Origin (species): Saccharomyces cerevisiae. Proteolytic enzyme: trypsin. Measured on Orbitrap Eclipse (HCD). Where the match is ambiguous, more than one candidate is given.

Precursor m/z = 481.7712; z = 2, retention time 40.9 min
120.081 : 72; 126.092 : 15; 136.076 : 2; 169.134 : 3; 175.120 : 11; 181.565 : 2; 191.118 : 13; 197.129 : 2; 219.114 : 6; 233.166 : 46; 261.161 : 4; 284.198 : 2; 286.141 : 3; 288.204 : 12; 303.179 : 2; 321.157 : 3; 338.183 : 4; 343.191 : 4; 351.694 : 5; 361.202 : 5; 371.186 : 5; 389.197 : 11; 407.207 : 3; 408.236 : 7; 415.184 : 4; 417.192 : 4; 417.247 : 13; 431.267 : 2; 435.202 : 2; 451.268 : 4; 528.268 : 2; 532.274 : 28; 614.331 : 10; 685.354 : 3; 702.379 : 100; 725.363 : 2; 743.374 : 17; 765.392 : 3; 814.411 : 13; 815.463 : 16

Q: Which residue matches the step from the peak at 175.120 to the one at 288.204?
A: That is a gap of 113.084, so it matches leucine or isoleucine (L/I) (residue mass 113.084).

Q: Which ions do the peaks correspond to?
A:
175.120,y1+ +R
288.204,y2+ +L
417.247,y3+ +E
532.274,y4+ +D
702.379,y5+ +K[Acetyl]
351.694,y5++
815.463,y6+ +I
408.236,y6++
261.161,b2+ +FI
431.267,b3+ +K[Acetyl]
685.354,y5-NH3+
233.166,a2+
284.198,int(IK[Acetyl])
286.141,int(K[Acetyl]D)
415.184,int(K[Acetyl]DE)
528.268,int(IK[Acetyl]DE)
120.081,immonium F
126.092,immonium K(ac)-NH3

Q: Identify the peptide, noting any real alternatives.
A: FIK[Acetyl]DELR
Match confidence: confident

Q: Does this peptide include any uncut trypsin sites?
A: None present.